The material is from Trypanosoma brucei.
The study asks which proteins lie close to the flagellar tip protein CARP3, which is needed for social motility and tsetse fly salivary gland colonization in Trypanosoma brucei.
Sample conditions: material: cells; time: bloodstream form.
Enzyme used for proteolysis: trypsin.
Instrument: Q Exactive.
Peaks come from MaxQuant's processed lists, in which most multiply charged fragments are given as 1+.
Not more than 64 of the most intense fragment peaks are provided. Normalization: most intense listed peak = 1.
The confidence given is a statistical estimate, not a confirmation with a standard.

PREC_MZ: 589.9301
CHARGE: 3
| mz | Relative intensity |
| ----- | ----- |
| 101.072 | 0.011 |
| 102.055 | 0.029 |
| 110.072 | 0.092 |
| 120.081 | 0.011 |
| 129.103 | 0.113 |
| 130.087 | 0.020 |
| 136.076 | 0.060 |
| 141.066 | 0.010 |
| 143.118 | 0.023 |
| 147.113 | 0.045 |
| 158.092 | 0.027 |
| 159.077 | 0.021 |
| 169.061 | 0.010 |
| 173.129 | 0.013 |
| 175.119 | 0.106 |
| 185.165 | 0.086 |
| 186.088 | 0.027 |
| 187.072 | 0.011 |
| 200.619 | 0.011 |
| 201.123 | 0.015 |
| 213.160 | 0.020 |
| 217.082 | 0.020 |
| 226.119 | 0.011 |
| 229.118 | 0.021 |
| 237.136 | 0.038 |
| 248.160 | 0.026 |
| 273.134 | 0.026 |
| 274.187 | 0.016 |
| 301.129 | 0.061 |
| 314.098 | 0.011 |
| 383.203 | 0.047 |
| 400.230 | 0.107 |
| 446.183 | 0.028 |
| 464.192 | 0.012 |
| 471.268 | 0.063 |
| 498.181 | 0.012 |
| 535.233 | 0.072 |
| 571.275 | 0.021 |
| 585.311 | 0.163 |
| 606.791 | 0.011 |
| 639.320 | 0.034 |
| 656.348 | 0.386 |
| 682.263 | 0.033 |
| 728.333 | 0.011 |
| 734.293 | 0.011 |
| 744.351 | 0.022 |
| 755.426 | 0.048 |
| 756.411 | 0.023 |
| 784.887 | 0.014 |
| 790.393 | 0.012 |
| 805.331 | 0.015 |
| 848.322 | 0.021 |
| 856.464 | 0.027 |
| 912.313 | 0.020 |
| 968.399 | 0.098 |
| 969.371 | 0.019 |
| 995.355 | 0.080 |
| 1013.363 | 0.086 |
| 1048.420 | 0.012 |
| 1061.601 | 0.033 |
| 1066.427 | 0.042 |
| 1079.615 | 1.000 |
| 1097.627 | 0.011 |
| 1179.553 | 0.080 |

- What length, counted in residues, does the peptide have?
  Peptide length = 15 residues.

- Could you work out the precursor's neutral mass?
  Taking the proton mass 1.00728 off the m/z and then multiplying by 3 gives 1766.768 Da.

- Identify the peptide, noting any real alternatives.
  HYYAM[Oxidation]DDTVANAPQR
Certainty: very high

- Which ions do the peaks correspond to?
  101.07: imm. Q, 110.07: imm. H, 136.08: imm. Y, 158.09: y(1)-NH3, 173.13: int(TV-CO), 175.12: y(1), 186.09: int(AN), 200.62: y(3)++, 201.12: int(TV), 217.08: int(DT), 226.12: int(PQ), 273.13: a(2), 301.13: b(2), 383.20: y(3)-NH3, 400.23: y(3), 446.18: b(3)-H2O, 464.19: b(3), 471.27: y(4), 498.18: b(8)-H2O++, 535.23: b(4), 585.31: y(5), 639.32: y(6)-NH3, 656.35: y(6), 682.26: b(5), 848.32: b(7)-CH4SO, 856.46: y(8), 912.31: b(7), 995.36: b(8)-H2O, 1013.36: b(8)

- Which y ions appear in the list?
  y1, y3, y4, y5, y6 and y8.

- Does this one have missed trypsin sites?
  The peptide contains none.

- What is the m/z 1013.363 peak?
  What appears at m/z 1013.363 is b(8), namely the first 8 residues (HYYAMDDT), charge 1+.